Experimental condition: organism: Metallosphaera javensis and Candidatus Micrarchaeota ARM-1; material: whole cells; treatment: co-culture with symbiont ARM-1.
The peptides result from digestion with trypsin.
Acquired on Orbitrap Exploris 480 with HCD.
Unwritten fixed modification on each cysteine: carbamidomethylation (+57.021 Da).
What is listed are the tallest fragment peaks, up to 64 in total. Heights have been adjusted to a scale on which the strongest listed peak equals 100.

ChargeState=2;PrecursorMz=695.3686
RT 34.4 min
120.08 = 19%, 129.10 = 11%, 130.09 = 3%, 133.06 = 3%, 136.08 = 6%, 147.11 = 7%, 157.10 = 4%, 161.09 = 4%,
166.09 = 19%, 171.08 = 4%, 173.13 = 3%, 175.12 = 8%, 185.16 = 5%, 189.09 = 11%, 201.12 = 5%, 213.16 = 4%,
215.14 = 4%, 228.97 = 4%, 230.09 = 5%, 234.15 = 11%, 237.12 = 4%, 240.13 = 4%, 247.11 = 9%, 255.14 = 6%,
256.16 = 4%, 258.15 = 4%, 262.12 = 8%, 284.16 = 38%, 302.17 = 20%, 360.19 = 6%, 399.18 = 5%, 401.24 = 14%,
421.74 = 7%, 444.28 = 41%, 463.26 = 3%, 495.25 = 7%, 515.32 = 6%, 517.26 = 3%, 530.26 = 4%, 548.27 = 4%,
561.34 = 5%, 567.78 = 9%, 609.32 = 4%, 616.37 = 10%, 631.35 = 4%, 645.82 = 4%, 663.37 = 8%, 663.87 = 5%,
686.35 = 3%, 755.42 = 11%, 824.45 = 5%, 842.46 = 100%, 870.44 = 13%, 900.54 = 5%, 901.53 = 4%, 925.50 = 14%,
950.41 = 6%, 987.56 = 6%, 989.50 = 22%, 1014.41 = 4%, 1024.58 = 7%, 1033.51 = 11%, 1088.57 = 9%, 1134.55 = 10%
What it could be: {"STIVM[Oxidation]PETAPISK": 0.99}
PTMs: oxidation on M5
Elemental formula: C60H104N14O21S
Precursor error: +0.4 ppm
Share of listed intensity explained: 64%
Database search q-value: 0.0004
Measured neutral mass: 1388.723 Da
Peak assignments: y1 147.11 | y2 234.15 | y4 444.28 | y5 515.32 | y6 616.37 | y8 842.46 | y8++ 421.74 | y9 989.50 | y9++ 495.25 | y10 1088.57 | b2 189.09 | b3 302.17 | b4 401.24 | b5 548.27 | y1-H2O 129.10 | y1-NH3 130.09 | y8-H2O 824.45 | y9-CH4SO 925.50 | y9-CH4SO++ 463.26 | b2-H2O 171.08 | b3-H2O 284.16 | b5-H2O 530.26 | a2 161.09 | int. IS-CO 173.13 | int. IV-CO 185.16 | int. IS 201.12 | int. IV 213.16 | int. TI 215.14 | int. VM[Oxidation] 247.11 | int. IVM[Oxidation] 360.19 | int. PETAPI 609.32